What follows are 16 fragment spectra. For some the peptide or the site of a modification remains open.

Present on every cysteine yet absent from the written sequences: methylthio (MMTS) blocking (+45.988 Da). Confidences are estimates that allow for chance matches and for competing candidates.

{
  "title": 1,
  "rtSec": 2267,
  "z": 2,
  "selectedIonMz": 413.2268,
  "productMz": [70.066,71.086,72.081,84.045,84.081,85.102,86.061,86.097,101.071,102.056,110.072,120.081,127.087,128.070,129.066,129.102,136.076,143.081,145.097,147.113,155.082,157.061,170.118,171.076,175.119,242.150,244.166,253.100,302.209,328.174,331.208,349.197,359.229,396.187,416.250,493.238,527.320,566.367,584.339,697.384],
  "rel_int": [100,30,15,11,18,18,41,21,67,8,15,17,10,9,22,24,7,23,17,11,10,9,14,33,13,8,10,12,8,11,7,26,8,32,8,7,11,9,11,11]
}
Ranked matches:
1. AGP[Oxidation]PGLP[Oxidation]GK, 20%
2. AGP[Oxidation]P[Oxidation]GLPGK, 10%
3. AGPP[Oxidation]GLP[Oxidation]GK, 5%
4. something unlisted, 65%
Too few site-determining ions to place the modification firmly.
Peak annotations under the best match: 70.066 -> immonium P, 84.081 -> immonium K-NH3, 86.097 -> immonium L/I, 101.071 -> a2, 127.087 -> int(PG-CO), 129.066 -> b2, 129.102 -> y1-H2O, 143.081 -> int(GP[Oxidation]-CO), 147.113 -> y1, 155.082 -> int(PG), 171.076 -> int(GP[Oxidation]), 349.197 -> y7++, 396.187 -> b5, 584.339 -> y6, 697.384 -> y7

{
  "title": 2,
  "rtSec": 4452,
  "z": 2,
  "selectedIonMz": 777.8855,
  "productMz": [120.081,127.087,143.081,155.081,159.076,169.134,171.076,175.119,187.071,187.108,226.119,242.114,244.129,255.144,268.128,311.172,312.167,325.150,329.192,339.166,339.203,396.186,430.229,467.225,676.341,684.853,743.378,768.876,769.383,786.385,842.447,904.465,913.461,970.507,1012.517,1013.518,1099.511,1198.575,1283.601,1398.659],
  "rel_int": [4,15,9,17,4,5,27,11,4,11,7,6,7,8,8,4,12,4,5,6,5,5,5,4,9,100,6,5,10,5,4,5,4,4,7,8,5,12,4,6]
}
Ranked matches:
1. ERAAQQQQ[Deamidated]PSASPR, 30%
2. ERAAQ[Deamidated]QQQPSASPR, 10%
3. ERAAQQ[Deamidated]QQPSASPR, 10%
4. ERAAQQQ[Deamidated]QPSASPR, 10%
5. something unlisted, 40%
Too few site-determining ions to place the modification firmly.
Peak annotations under the best match: 175.119 -> y1, 255.144 -> y2-NH3, 329.192 -> a3, 743.378 -> y7, 768.876 -> parent-H2O++, 769.383 -> parent-NH3++, 1198.575 -> y11, 1283.601 -> b12

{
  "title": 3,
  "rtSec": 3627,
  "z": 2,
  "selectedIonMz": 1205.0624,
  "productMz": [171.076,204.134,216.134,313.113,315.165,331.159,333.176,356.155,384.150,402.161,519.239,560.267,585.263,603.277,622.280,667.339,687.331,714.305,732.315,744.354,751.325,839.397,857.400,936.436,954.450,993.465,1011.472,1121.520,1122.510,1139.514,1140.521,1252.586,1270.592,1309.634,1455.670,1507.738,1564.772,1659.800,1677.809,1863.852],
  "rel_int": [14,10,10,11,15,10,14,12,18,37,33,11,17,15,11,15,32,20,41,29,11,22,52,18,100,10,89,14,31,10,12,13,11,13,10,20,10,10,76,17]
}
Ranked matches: unknown

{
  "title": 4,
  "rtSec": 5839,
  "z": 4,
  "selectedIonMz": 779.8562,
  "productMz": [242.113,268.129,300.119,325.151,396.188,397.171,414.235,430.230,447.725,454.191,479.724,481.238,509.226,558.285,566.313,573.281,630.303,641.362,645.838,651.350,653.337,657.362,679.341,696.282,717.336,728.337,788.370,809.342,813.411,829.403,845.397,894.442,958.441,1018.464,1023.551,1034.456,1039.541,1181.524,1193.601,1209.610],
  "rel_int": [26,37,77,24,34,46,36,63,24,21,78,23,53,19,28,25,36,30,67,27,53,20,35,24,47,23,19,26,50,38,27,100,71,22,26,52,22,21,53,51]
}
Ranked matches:
1. GLP[Oxidation]GPP[Oxidation]GAP[Oxidation]GPQGFQGP[Oxidation]PGEP[Oxidation]GEP[Oxidation]GASGPM[Oxidation]GPR, 15%
2. GLPGP[Oxidation]P[Oxidation]GAP[Oxidation]GPQGFQGPP[Oxidation]GEP[Oxidation]GEP[Oxidation]GASGPM[Oxidation]GPR, 15%
3. something unlisted, 70%
Too few site-determining ions to place the modification firmly.
Peak annotations under the best match: 242.113 -> int(P[Oxidation]GA), 268.129 -> int(P[Oxidation]GP), 300.119 -> int(GEP[Oxidation]), 325.151 -> int(GPP[Oxidation]G), 396.188 -> int(P[Oxidation]GPQ), 397.171 -> int(P[Oxidation]PGE), 447.725 -> y10-CH4SO++, 454.191 -> int(PGEP[Oxidation]G), 479.724 -> y10++, 573.281 -> y5, 630.303 -> y6, 651.350 -> a8, 653.337 -> y7-CH4SO, 679.341 -> b8, 717.336 -> y7, 788.370 -> y8, 845.397 -> y9, 894.442 -> y10-CH4SO, 958.441 -> y10

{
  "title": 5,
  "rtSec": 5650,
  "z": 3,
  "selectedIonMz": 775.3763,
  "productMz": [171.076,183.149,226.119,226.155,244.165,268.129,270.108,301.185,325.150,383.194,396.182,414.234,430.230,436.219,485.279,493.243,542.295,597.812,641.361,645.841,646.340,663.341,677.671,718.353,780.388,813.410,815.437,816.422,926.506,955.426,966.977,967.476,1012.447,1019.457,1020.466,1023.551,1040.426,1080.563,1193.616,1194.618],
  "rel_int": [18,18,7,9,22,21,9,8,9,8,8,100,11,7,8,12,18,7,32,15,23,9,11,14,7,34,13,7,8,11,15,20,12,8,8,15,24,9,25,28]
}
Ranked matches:
1. DAGGADVSLACRRQSIPEEFR picked at isotope +1, 50%
2. NIHDRGHQGHRMGDGTPGRPK picked at isotope +1, 15%
3. something unlisted, 35%
The evidence is split between these peptides.
Peak annotations under the best match: 226.119 -> y3++, 967.476 -> y16-H2O++

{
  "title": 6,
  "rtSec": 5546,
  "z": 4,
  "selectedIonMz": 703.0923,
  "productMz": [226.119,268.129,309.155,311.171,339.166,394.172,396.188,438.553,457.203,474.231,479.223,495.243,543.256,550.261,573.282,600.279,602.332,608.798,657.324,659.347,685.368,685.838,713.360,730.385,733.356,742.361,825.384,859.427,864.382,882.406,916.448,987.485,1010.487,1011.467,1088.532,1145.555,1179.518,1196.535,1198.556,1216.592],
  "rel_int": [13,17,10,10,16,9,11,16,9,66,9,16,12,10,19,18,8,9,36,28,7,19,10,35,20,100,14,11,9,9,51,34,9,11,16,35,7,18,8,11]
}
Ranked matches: no confident match

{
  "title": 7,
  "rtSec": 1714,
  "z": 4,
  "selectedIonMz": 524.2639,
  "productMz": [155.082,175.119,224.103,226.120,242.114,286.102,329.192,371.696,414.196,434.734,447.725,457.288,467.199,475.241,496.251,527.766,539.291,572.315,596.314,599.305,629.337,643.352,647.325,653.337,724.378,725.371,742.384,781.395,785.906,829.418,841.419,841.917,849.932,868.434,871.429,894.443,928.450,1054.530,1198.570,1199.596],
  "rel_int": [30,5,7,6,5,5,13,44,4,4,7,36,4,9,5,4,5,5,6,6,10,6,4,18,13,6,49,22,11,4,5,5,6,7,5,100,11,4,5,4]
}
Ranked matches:
1. TEPGTLYFASPFGPSPNGPR picked at isotope +2, 85%
2. something unlisted, 15%
Theoretical neutral mass: 2091.0062 Da
Intensity explained: 14%
Bond coverage: 6 of 19
From protein: Histone-lysine N-methyltransferase 2C (KMT2C, Q8NEZ4)
Location: 4057-4076
Peak annotations: 175.119 -> y1, 329.192 -> y3, 599.305 -> b6, 724.378 -> y7, 781.395 -> y8, 928.450 -> y9

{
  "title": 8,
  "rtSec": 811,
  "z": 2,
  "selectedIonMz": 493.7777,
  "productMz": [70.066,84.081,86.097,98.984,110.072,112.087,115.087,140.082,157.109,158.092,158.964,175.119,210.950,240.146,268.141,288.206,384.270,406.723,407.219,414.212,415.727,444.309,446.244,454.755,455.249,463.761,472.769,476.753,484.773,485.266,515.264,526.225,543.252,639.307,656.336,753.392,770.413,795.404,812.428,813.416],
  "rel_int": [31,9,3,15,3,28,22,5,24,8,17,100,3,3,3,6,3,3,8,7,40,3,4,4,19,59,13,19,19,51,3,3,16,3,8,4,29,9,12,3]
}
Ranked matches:
1. RQEELRR, 85%
2. something unlisted, 15%
Theoretical neutral mass: 985.5417 Da
Intensity explained: 54%
Bond coverage: 5 of 6
Peak annotations: 86.097 -> immonium L/I, 112.087 -> immonium R-NH3, 157.109 -> y1-H2O, 158.092 -> y1-NH3, 175.119 -> y1, 268.141 -> b2-NH3, 406.723 -> b6++, 407.219 -> y6-NH3++, 414.212 -> b3, 415.727 -> y6++, 484.773 -> parent-H2O++, 485.266 -> parent-NH3++, 526.225 -> b4-NH3, 543.252 -> b4, 639.307 -> b5-NH3, 656.336 -> b5, 795.404 -> b6-NH3, 813.416 -> y6-NH3

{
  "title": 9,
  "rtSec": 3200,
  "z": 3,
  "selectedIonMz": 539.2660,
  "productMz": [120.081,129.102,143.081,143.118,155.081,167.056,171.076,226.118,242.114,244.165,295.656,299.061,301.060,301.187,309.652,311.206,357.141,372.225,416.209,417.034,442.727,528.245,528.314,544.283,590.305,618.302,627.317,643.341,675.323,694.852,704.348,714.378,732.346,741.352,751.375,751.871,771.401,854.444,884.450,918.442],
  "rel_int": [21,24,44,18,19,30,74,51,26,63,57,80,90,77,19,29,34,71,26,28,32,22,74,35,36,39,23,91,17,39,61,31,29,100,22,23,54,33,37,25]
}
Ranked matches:
1. GGP[Oxidation]GSRGFP[Oxidation]GADGVAGPK, 90%
Theoretical neutral mass: 1614.7750 Da
Intensity explained: 53%
Bond coverage: 10 of 17
From protein: Collagen alpha-1(I) chain (COL1A1, P02452)
Location: 488-505
Peak annotations: 120.081 -> immonium F, 129.102 -> y1-H2O, 226.118 -> int(AGP), 242.114 -> int(P[Oxidation]GA), 244.165 -> y2, 301.187 -> y3, 357.141 -> int(P[Oxidation]GAD), 372.225 -> y4, 442.727 -> y10++, 528.314 -> y6, 618.302 -> int(P[Oxidation]GSRGF), 643.341 -> y7, 694.852 -> y15++, 704.348 -> a8, 714.378 -> y8, 732.346 -> b8, 751.375 -> y16++, 751.871 -> y16++ M+1, 771.401 -> y9, 884.450 -> y10

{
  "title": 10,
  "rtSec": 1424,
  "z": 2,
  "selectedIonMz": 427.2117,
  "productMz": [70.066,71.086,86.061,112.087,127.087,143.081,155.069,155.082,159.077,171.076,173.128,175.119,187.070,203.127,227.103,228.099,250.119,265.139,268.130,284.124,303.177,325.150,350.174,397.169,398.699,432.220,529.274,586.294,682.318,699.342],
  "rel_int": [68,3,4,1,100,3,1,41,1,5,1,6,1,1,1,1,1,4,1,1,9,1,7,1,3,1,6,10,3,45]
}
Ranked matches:
1. GPP[Oxidation]GPSGP[Oxidation]R, 70%
2. something unlisted, 30%
Peak annotations: 70.066 -> immonium P, 112.087 -> immonium R-NH3, 127.087 -> a2, 143.081 -> int(P[Oxidation]G-CO), 155.082 -> b2, 171.076 -> int(P[Oxidation]G), 175.119 -> y1, 250.119 -> b3-H2O, 265.139 -> y5++, 268.130 -> b3, 325.150 -> b4, 350.174 -> y7++, 398.699 -> y8++, 432.220 -> y4, 529.274 -> y5, 586.294 -> y6, 682.318 -> y7-NH3, 699.342 -> y7

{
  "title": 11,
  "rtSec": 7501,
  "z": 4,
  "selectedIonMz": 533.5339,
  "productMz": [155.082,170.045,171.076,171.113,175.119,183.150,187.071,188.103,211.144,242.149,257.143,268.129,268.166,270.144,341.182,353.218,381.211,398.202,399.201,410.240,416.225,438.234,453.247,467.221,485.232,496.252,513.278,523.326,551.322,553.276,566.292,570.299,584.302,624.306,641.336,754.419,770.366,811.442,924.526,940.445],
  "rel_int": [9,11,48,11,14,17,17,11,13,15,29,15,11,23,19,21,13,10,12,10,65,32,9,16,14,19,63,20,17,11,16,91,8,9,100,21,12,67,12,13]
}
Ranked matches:
1. GLP[Oxidation]GVAGAVGEP[Oxidation]GP[Oxidation]LGIAGPP[Oxidation]GAR, 35%
2. something unlisted, 65%
Peak annotations: 155.082 -> int(GP), 171.076 -> int(P[Oxidation]G), 171.113 -> b2, 175.119 -> y1, 187.071 -> int(GE), 242.149 -> int(GIA), 257.143 -> y5++, 268.129 -> int(GPP[Oxidation]), 270.144 -> int(P[Oxidation]GV), 341.182 -> b4, 398.202 -> int(P[Oxidation]GVAG), 399.201 -> y4-NH3, 416.225 -> y4, 496.252 -> y5-NH3, 513.278 -> y5, 553.276 -> y6-NH3, 570.299 -> y6, 624.306 -> y7-NH3, 641.336 -> y7, 754.419 -> y8, 811.442 -> y9, 924.526 -> y10

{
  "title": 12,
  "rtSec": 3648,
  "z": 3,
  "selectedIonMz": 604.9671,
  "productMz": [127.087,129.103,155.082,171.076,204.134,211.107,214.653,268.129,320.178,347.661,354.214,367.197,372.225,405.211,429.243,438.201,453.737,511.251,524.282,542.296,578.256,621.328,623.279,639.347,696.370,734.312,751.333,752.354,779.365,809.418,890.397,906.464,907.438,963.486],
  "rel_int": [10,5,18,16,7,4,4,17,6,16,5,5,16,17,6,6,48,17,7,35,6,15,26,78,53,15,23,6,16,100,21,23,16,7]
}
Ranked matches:
1. VGPP[Oxidation]GPSGNAGPP[Oxidation]GPP[Oxidation]GPAGK, 65%
2. something unlisted, 35%
Peak annotations: 127.087 -> int(GP-CO), 129.103 -> a2, 155.082 -> int(GP), 171.076 -> int(P[Oxidation]G), 204.134 -> y2, 211.107 -> int(PP[Oxidation]), 268.129 -> int(GPP[Oxidation]), 320.178 -> y7++, 354.214 -> y4-H2O, 367.197 -> b4, 372.225 -> y4, 405.211 -> y9++, 429.243 -> y5, 438.201 -> int(P[Oxidation]GPP[Oxidation]G), 453.737 -> y10++, 542.296 -> y6, 639.347 -> y7, 696.370 -> y8, 779.365 -> b9, 809.418 -> y9, 890.397 -> b11-NH3, 906.464 -> y10, 907.438 -> b11, 963.486 -> y11

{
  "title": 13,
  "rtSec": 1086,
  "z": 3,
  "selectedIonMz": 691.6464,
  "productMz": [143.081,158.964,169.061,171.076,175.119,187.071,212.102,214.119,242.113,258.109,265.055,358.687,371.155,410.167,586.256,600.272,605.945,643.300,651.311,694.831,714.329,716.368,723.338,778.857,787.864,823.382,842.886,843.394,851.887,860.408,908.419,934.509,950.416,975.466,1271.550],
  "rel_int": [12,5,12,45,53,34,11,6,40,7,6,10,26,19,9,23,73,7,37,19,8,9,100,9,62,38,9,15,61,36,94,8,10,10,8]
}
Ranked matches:
1. EGAP[Oxidation]GAEGSP[Oxidation]GRDGSP[Oxidation]GAKGDR, 75%
2. something unlisted, 25%
Peak annotations: 143.081 -> int(P[Oxidation]G-CO), 169.061 -> b2-H2O, 171.076 -> int(P[Oxidation]G), 175.119 -> y1, 187.071 -> b2, 242.113 -> int(GAP[Oxidation]), 258.109 -> b3, 358.687 -> y7++, 371.155 -> b4, 410.167 -> b5-H2O, 586.256 -> int(P[Oxidation]GRDGS), 605.945 -> y19+++, 651.311 -> y13++, 694.831 -> y14++, 714.329 -> y15-H2O++, 716.368 -> y7, 723.338 -> y15++, 778.857 -> y16-H2O++, 787.864 -> y16++, 823.382 -> y17++, 842.886 -> y18-H2O++, 843.394 -> y9-NH3, 851.887 -> y18++, 860.408 -> y9, 908.419 -> y19++

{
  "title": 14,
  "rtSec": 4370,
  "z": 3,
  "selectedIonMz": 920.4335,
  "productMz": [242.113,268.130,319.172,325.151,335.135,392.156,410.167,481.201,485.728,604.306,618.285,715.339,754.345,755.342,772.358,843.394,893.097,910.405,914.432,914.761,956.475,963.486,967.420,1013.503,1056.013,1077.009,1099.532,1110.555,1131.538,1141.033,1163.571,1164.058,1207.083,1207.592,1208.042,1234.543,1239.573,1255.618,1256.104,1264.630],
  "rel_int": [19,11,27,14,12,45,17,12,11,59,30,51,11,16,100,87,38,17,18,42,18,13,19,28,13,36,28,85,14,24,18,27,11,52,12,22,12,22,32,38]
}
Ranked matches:
1. QGPSGASGERGPP[Oxidation]GP[Oxidation]MGPPGLAGPP[Oxidation]GESGR, 15%
2. QGPSGASGERGPP[Oxidation]GPM[Oxidation]GPPGLAGPP[Oxidation]GESGR, 15%
3. something unlisted, 70%
Too few site-determining ions to place the modification firmly.
Peak annotations under the best match: 242.113 -> int(GPS), 268.130 -> int(GPP[Oxidation]), 319.172 -> y3, 325.151 -> int(GPP[Oxidation]G), 410.167 -> b5-NH3, 481.201 -> b6-NH3, 604.306 -> y13++, 618.285 -> y6, 715.339 -> y7, 754.345 -> y8-H2O, 755.342 -> y8-NH3, 772.358 -> y8, 843.394 -> y9, 910.405 -> b10-NH3, 914.432 -> parent-H2O+++, 914.761 -> parent-NH3+++, 956.475 -> y10, 967.420 -> b11-NH3, 1013.503 -> y11, 1110.555 -> y12, 1131.538 -> y24++, 1234.543 -> b14-NH3, 1264.630 -> y14

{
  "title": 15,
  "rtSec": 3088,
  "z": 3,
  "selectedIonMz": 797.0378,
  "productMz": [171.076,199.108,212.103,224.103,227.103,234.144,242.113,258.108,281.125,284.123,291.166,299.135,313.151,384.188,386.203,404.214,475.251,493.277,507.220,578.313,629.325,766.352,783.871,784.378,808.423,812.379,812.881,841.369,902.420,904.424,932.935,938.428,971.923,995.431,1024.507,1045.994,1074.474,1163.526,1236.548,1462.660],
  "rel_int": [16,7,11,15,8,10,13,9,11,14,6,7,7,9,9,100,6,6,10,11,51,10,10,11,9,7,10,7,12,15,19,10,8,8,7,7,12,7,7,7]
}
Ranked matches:
1. GPSGPQGP[Oxidation]GGPP[Oxidation]GP[Oxidation]KGNSGEPGAP[Oxidation]GSK, 15%
2. GPSGPQGP[Oxidation]GGP[Oxidation]P[Oxidation]GPKGNSGEPGAP[Oxidation]GSK, 15%
3. GPSGP[Oxidation]QGP[Oxidation]GGPP[Oxidation]GPKGNSGEPGAP[Oxidation]GSK, 5%
4. something unlisted, 65%
Too few site-determining ions to place the modification firmly.
Peak annotations under the best match: 171.076 -> int(GP[Oxidation]), 199.108 -> int(EP-CO), 212.103 -> int(GGP), 224.103 -> b3-H2O, 227.103 -> int(EP), 234.144 -> y2, 242.113 -> b3, 258.108 -> int(P[Oxidation]GS), 281.125 -> b4-H2O, 284.123 -> int(P[Oxidation]GP[Oxidation]), 291.166 -> y3, 299.135 -> b4, 386.203 -> y4-H2O, 404.214 -> y4, 475.251 -> y5, 507.220 -> b6-NH3, 629.325 -> y7, 902.420 -> y10, 1045.994 -> y23++

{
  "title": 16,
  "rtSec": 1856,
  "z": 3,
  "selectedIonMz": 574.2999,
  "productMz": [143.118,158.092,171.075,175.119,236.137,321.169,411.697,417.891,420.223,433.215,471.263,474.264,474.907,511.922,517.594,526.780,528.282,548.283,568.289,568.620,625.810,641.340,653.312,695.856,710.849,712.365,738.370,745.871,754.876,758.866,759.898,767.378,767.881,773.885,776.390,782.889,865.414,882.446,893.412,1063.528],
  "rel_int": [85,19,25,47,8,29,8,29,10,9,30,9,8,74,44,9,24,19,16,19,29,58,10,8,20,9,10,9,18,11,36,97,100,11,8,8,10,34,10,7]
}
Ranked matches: no confident match

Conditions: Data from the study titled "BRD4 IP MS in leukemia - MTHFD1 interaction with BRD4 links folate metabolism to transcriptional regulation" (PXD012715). The biological source of the sample is Homo sapiens. The sample: material: nuclear extract of leukemia cells; treatment: IgG control pull-down; extract: BRD4 immunopurification, on-bead digest. Proteins were cut into peptides with trypsin. Data were collected with HCD fragmentation on Q Exactive.